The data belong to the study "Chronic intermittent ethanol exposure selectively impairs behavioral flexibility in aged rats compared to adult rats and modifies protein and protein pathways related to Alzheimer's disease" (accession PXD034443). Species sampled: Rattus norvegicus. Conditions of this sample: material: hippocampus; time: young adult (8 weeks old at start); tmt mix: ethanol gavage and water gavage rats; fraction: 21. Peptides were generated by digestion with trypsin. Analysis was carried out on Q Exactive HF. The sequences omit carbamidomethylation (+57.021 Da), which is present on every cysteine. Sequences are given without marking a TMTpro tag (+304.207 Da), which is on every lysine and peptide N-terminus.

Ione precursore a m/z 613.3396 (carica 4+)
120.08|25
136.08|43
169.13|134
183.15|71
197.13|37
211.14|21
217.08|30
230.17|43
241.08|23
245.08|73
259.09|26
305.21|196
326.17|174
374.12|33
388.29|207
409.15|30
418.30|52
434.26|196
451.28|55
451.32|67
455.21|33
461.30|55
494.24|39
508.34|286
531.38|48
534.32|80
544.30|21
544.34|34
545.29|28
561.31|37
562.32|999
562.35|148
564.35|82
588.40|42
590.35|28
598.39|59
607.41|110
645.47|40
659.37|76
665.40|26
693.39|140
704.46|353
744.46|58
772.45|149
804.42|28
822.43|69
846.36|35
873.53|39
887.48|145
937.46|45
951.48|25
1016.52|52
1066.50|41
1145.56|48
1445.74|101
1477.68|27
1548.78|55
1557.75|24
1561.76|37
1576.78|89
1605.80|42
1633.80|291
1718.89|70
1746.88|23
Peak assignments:
136.08 → immonium Y
305.21 → whole tag
409.15 → int(YGMG)
418.30 → b1
451.32 → y1
508.34 → y2
531.38 → b2
588.40 → b3
607.41 → y3
704.46 → y4
951.48 → y16-H2O^2+
1445.74 → b11
1548.78 → a12
1576.78 → b12
1605.80 → a13
1633.80 → b13
1718.89 → a14
1746.88 → b14
Top hit: ILGLGDLGCYGMGIPVGK + a sodium ion in place of a proton (+21.982 Da) (site open)
Confidence: strong, 90%
Close rivals: none in contention
Neutral mass: 2449.329 Da